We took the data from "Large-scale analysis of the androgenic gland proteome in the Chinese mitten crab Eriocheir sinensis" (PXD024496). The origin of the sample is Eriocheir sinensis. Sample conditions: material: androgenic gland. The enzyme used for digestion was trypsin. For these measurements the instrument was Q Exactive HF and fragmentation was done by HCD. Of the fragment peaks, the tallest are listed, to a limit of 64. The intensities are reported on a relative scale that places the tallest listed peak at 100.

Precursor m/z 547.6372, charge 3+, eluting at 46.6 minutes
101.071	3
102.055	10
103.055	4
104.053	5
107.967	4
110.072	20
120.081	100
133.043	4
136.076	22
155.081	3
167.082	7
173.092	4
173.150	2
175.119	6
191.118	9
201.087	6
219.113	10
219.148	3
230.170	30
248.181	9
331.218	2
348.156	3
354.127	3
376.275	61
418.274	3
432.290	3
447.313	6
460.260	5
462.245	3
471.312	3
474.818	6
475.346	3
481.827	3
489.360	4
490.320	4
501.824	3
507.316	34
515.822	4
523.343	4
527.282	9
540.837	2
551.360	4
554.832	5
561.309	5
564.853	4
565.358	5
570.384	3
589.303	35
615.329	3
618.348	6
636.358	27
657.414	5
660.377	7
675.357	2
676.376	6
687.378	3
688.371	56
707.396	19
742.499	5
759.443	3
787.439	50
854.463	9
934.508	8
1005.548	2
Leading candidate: [TMT6plex]-TEEVVFAQ[Deamidated]MK[TMT6plex]
Estimated probability: 0.99
Modifications: a TMT 6/10/11-plex tag on the N-terminus, deamidation on Q8 and a TMT 6/10/11-plex tag on K10
Calculated monoisotopic mass: 1639.8897 Da
Matched intensity: 72%
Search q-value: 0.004
Observed mass: 1639.890 Da
Order not fixed by the main ion series: none
Ions assigned: F immonium = 120.081, y1 = 376.275, b4 = 688.371, b5 = 787.439, b3 = 589.303, y2 = 507.316, intact tag = 230.170, y3 = 636.358, y4 = 707.396, internal-FA = 219.113, E immonium = 102.055, y5 = 854.463, internal-FA-CO = 191.118, b6 = 934.508, a4 = 660.377, y3-H2O = 618.348, internal-AQ[Deamidated] = 201.087, a3 = 561.309, M immonium = 104.053, b2 = 460.260, internal-AQ[Deamidated]-CO = 173.092, a5 = 759.443, internal-FAQ[Deamidated] = 348.156, b1 = 331.218, b7 = 1005.548